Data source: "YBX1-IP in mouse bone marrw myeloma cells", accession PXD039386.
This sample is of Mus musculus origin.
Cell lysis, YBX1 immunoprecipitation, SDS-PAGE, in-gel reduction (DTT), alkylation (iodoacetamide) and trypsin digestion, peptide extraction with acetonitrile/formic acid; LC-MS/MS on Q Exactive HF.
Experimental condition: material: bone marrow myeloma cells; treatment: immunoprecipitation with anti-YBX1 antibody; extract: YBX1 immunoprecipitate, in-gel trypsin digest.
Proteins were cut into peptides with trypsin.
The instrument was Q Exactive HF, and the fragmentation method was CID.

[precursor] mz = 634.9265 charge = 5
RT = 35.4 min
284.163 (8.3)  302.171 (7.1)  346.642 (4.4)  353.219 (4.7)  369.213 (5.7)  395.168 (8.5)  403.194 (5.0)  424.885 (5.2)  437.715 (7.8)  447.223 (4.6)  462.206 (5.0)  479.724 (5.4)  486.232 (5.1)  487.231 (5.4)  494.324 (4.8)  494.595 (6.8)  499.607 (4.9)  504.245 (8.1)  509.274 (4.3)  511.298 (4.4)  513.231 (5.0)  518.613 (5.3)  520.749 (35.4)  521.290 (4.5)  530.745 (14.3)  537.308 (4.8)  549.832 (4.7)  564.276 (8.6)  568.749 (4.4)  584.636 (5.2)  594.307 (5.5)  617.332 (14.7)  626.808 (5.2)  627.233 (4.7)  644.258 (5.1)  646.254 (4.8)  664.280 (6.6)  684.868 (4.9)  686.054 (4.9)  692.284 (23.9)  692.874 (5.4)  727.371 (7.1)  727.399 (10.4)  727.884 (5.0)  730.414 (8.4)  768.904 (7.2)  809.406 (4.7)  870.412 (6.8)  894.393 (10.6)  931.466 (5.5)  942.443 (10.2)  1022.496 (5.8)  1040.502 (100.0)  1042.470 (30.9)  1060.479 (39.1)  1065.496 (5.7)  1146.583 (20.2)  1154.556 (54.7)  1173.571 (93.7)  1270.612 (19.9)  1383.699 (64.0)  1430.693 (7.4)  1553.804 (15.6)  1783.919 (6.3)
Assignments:
* 284.163 = internal SLT-H2O
* 302.171 = internal SLT
* 346.642 = b6²⁺
* 369.213 = internal PLAS
* 395.168 = b7²⁺
* 487.231 = b9²⁺
* 499.607 = b14³⁺
* 511.298 = y4
* 518.613 = b15³⁺
* 520.749 = y9²⁺
* 530.745 = b10²⁺
* 626.808 = b12-H2O²⁺
* 644.258 = internal PSESEN
* 664.280 = a6
* 692.284 = b6
* 727.371 = y6
* 727.884 = y13²⁺
* 768.904 = b15-NH3²⁺
* 809.406 = y14²⁺
* 1022.496 = y9-H2O
* 1040.502 = y9
* 1042.470 = b10-H2O
* 1060.479 = b10
* 1173.571 = b11
* 1270.612 = b12
* 1383.699 = b13
* 1553.804 = b15
Match: SHQDSHPLASLPLLGYSLTIPSESENIHK (confidence 90%)
Calculated monoisotopic mass: 3169.6044 Da
Share of listed intensity explained: 65%
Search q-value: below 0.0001
Source protein: FERM, ARHGEF and pleckstrin domain-containing protein 1 (Farp1, F8VPU2)
Observed mass: 3169.596 Da